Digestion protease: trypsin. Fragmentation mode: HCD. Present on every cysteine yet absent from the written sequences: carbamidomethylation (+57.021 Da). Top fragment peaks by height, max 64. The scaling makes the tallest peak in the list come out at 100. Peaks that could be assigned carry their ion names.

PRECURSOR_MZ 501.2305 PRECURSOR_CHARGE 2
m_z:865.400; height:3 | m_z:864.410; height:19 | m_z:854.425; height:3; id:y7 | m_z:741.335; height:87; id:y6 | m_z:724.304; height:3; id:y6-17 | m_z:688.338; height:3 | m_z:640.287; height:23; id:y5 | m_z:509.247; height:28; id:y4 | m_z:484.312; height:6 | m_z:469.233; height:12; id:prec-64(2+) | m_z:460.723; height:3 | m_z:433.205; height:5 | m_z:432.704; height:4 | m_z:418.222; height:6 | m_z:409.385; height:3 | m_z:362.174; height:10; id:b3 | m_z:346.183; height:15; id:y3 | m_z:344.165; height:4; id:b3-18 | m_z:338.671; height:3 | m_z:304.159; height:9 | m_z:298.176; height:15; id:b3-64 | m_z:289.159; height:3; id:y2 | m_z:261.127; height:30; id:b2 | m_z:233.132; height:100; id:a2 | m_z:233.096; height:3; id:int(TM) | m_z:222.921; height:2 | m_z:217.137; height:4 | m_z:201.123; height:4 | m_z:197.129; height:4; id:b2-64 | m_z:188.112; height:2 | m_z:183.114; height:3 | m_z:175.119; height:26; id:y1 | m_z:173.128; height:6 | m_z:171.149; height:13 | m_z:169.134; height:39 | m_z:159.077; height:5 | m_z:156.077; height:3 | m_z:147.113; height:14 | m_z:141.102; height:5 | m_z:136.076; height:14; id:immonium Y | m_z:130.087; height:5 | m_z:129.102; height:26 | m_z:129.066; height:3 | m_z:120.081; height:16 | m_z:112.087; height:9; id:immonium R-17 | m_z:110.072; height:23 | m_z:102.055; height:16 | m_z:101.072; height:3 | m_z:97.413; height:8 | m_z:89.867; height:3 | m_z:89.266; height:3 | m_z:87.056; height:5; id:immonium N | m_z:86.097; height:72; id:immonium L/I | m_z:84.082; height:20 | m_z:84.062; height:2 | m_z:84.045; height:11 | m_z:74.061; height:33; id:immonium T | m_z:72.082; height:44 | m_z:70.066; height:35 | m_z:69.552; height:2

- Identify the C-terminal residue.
  Arginine [R].

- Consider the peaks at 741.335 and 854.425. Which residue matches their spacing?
  gap=113.090; residue=leucine or isoleucine (L/I); residue mass=113.084

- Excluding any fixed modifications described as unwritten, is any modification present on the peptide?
  Yes, it is modified: oxidation on M1.

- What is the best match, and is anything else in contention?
  M[Oxidation]ITMYGNR, probability 99%

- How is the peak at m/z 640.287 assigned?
  m/z 640.287 is identified as y5, representing the last 5 residues (MYGNR), charge 1+.

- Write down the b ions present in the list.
  b2 and b3.